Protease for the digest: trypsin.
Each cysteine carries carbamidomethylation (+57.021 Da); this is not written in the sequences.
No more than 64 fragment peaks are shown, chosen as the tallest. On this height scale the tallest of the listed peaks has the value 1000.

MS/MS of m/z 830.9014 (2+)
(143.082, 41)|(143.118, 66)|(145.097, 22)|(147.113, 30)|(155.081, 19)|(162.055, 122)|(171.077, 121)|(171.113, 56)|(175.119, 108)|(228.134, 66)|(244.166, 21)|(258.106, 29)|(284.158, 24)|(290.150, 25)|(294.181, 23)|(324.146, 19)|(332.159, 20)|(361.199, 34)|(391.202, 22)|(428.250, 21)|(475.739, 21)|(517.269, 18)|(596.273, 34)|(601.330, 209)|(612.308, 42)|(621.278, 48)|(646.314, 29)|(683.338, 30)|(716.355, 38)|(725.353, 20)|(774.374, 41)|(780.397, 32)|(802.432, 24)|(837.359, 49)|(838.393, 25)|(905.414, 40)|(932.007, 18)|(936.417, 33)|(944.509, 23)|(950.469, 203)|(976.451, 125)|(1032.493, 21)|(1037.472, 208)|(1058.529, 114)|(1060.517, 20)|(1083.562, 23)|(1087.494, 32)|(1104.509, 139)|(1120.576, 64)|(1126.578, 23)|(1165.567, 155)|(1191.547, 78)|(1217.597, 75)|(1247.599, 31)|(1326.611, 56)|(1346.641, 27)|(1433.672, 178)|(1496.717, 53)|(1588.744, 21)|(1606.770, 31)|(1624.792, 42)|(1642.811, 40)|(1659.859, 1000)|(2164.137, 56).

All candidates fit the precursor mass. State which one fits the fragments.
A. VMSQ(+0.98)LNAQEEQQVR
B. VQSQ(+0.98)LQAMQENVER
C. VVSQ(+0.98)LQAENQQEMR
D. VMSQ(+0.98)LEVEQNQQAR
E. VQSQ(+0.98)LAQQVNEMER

VQSQ(+0.98)LQAMQENVER, labeled B. A count of matched b and y ions gives 1 for A, 11 for B, 1 for C, 1 for D and 7 for E.

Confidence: firm, 99%
Identified fragments: 175.119 is y1; 228.134 is b2; 517.269 is y4; 646.314 is y5; 774.374 is y6; 905.414 is y7; 976.451 is y8; 1104.509 is y9; 1217.597 is y10; 1346.641 is y11; 1433.672 is y12